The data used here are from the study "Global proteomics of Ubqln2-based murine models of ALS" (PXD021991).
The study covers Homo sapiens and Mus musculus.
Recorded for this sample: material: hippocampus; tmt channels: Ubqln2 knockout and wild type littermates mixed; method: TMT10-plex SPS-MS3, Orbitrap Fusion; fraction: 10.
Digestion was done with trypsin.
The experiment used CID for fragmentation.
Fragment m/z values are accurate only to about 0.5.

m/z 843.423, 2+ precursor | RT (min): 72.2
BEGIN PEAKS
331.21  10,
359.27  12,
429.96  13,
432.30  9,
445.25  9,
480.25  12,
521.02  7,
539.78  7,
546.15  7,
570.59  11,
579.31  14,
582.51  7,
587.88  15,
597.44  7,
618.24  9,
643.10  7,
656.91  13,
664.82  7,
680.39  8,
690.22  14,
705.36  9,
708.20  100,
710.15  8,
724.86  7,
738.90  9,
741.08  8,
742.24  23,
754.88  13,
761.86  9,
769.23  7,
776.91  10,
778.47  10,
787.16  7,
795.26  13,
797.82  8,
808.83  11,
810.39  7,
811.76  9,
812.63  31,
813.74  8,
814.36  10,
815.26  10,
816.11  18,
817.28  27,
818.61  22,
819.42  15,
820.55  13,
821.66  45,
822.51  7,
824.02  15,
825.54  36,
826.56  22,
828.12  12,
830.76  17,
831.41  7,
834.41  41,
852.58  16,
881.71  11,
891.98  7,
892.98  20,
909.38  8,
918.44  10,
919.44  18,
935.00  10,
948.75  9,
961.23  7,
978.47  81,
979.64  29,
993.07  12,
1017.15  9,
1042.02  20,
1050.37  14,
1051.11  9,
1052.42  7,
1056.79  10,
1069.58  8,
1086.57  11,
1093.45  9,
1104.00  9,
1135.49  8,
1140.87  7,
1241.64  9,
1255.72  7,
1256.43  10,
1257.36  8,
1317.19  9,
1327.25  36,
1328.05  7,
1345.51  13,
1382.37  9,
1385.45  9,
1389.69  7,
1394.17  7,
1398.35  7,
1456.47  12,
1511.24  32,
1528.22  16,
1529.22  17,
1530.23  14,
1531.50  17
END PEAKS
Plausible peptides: {"(+229.16)-EAYDSLC(+57.02)TSGVVR": "99%"}
Modified residues: a TMT 6/10/11-plex tag on the N-terminus and carbamidomethylation on C7
Calculated monoisotopic mass: 1684.8293 Da
Matched intensity: 29%
Cleavages seen: 6 of 12
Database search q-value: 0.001
Residues the ladder does not order: A2-Y3, L6-C7, T8-V12
Fragment assignments:
429.96 b2 or y4
618.24 y6
690.22 b4-18
708.20 b4
795.26 b5
834.41 precursor-18(2+)
961.23 y9-17
978.47 y9
979.64 y9 13C
1050.37 b7-18
1093.45 y10
1256.43 y11 or b9
1327.25 y12
1511.24 b12